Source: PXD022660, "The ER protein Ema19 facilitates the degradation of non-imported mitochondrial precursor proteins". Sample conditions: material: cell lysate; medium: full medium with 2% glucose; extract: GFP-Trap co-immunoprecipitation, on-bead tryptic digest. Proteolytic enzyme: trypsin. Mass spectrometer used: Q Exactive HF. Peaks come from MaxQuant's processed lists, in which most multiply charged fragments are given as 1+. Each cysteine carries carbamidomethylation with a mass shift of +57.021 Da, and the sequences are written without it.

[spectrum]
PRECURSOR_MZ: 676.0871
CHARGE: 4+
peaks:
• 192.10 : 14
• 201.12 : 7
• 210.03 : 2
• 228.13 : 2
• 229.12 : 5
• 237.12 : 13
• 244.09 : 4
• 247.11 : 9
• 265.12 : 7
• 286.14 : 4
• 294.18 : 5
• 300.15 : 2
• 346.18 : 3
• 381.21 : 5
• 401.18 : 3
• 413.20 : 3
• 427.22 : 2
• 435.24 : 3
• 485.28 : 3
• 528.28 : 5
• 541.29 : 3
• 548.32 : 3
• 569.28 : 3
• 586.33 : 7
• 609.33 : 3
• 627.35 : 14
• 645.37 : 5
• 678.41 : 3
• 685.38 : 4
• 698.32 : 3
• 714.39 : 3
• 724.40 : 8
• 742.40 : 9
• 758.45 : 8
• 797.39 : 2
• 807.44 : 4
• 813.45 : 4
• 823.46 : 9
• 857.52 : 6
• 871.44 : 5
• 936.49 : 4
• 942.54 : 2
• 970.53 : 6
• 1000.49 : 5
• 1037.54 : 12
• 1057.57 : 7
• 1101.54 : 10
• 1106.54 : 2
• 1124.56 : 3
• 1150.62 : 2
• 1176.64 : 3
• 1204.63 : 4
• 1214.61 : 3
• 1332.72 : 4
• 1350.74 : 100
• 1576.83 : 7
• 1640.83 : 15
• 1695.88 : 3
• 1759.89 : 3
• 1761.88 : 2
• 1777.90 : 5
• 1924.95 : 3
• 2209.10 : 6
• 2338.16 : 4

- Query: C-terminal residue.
  Arginine, written R.

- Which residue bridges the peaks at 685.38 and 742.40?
  The gap amounts to 57.02; the matching residue is glycine (G) at residue mass 57.02.

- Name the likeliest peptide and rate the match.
  YTVEGVQFHPESILTEEGHLM[Oxidation]IR (prob. 0.99)

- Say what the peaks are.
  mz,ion
435.24,y3
548.32,y4
685.38,y5
742.40,y6
871.44,y7
1000.49,y8
1101.54,y9
1214.61,y10
1640.83,y14
1777.90,y15
1924.95,y16
2209.10,y19
2338.16,y20
265.12,b2
678.41,y6-CH4SO
807.44,y7-CH4SO
427.22,y7-H2O²⁺
936.49,y8-CH4SO
1037.54,y9-CH4SO
1150.62,y10-CH4SO
1350.74,y12-CH4SO
1576.83,y14-CH4SO
1759.89,y15-H2O
247.11,b2-H2O
346.18,b3-H2O
237.12,a2
286.14,int. VEG